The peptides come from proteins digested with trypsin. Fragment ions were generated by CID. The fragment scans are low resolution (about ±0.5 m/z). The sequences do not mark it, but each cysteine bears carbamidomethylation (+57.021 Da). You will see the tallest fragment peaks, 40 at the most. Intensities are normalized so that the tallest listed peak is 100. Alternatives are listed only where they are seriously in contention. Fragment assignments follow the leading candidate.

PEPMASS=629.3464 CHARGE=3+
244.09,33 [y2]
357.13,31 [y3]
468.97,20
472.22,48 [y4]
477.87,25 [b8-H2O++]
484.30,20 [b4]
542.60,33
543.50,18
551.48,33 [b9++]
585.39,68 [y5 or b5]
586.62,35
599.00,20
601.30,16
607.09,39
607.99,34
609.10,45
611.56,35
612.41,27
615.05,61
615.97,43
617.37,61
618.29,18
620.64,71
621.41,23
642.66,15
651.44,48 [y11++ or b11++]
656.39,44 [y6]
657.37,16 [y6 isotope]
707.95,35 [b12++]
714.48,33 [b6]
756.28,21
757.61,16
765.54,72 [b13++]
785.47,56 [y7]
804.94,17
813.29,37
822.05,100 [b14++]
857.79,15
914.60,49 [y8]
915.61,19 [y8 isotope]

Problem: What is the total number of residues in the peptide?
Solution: 16 residues.

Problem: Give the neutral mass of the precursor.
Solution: By the relation M = (m/z − 1.00728) × 3, M is 1885.017 Da.

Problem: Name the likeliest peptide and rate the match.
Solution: RTLLTESK(+43.01)EEAIDLPK
Assignment confidence: 85%

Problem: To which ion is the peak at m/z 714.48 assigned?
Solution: What appears at m/z 714.48 is b6, namely the first 6 residues (RTLLTE), charge 1+.